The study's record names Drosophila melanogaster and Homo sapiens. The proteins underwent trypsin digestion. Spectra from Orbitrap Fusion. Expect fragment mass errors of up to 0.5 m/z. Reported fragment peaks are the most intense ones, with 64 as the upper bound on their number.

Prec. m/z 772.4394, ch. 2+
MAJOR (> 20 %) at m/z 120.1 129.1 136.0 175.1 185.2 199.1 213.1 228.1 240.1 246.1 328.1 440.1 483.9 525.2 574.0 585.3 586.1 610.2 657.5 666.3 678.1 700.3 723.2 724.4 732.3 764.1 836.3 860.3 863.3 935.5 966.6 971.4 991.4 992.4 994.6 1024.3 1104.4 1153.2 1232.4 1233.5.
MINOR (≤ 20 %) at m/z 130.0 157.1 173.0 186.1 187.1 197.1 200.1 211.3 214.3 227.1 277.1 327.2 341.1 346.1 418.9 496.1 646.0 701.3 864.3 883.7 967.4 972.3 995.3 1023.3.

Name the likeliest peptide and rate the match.
- IVVGALQMAEILMR: 99%

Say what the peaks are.
175.1	y1
418.9	y3
732.3	y6
863.3	y7
991.4	y8
496.1	y8^2+
1104.4	y9
1232.4	y11
666.3	y12^2+
213.1	b2
440.1	b5
157.1	y1-H2O
185.2	a2
341.1	a4
525.2	a6
864.3	y7 13C
992.4	y8 13C
1233.5	y11 13C